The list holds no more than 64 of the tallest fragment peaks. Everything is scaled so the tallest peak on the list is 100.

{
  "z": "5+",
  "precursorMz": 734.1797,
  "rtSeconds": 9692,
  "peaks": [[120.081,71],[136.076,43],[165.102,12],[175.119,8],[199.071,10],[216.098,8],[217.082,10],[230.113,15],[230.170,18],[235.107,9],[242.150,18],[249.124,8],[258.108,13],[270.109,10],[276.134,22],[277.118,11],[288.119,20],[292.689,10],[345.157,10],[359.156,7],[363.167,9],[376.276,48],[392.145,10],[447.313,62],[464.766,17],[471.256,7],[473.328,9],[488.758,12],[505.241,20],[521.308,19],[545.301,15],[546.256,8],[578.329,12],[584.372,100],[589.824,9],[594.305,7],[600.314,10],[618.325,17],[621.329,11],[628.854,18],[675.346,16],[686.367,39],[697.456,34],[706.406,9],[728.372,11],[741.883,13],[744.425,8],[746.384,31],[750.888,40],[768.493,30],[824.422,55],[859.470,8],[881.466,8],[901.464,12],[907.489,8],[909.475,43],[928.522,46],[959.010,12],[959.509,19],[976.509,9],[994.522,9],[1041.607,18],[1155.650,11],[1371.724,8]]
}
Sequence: FQSAAIGALQEASEAYLVGLFEDTNLC(cam)AIHAK(tmt)
Est. probability: 99%
Elemental formula: C161[13C]4H257N40[15N]O51S
Theoretical neutral mass: 3665.8602 Da
Bonds covered: 21 of 31
Neutral mass: 3665.862 Da
Stretches of unproven order: F1-Q2, Q10-L17, G19-L20
Peak identities: y3 (584.37), imm. F (120.08), y2 (447.31), y12^2+ (824.42), y1 (376.28), y6 (928.52), imm. Y (136.08), y14^2+ (909.48), y11^2+ (750.89), y10^2+ (686.37), y4 (697.46), b8 (746.38), y5 (768.49), b2 (276.13), b5 (505.24), internal EAS (288.12), y7^2+ (521.31), y15^2+ iso1 (959.51), tag ion (230.17), internal LQ (242.15), y7 (1041.61), y9^2+ (628.85), b6 (618.33), y6^2+ (464.77), b7 (675.35), internal SAA (230.11), internal QE (258.11), y11-H2O^2+ (741.88), y15^2+ (959.01), y8^2+ (578.33), y8 (1155.65), b8-H2O (728.37), internal FE (277.12), y3^2+ (292.69), b6-H2O (600.31), internal FED (392.15), internal SE (217.08), b3-H2O (345.16), internal EAS-H2O (270.11), internal SE-H2O (199.07), b3 (363.17), internal AY (235.11), b9 (859.47), internal QS (216.10), internal FE-CO (249.12), y10 (1371.72), internal ASEA (359.16)

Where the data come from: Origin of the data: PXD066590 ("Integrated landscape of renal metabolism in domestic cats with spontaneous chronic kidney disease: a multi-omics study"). Organism of origin: Felis catus. Sample details: material: kidney medulla. Protease used: trypsin. Recorded on Orbitrap Fusion Lumos.